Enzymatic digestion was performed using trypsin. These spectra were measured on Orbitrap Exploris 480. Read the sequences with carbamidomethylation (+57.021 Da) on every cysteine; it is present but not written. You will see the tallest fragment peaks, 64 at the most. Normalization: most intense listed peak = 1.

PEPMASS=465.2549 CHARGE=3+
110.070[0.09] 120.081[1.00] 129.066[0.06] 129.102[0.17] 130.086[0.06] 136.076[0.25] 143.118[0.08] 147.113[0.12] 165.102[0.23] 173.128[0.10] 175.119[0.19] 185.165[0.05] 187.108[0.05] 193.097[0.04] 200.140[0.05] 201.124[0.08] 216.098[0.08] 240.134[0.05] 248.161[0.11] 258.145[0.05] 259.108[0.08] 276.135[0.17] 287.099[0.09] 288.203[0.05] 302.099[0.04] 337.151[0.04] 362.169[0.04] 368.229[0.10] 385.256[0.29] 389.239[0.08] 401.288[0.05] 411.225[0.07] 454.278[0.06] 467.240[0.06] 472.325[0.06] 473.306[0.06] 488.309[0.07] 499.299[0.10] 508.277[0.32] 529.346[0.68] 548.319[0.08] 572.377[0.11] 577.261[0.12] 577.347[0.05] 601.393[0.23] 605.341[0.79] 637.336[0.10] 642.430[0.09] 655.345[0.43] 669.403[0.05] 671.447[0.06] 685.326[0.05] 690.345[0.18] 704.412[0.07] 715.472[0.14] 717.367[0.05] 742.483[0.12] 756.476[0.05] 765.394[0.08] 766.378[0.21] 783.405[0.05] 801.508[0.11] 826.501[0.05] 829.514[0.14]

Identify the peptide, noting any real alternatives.
1) FKDADLVGYPLR - 0.99

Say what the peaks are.
imm F 120.081, imm Y 136.076, y_1+ 175.119, y_2+ 288.203, int DAD 302.099, y_3-NH3+ 368.229, y_3+ 385.256, y_4+ 548.319, b_5+ 577.261, y_5+ 605.341, b_6+ 690.345, y_6+ 704.412
Probably mixed in: GASILVLEK, charge 2, m/z 465.29; its peaks: b_2+ 129.066, y_1+ 147.113, b_3+ 216.098, y_3+ 389.239, y_4+ 488.309, y_5+ 601.393, y_7+ 801.508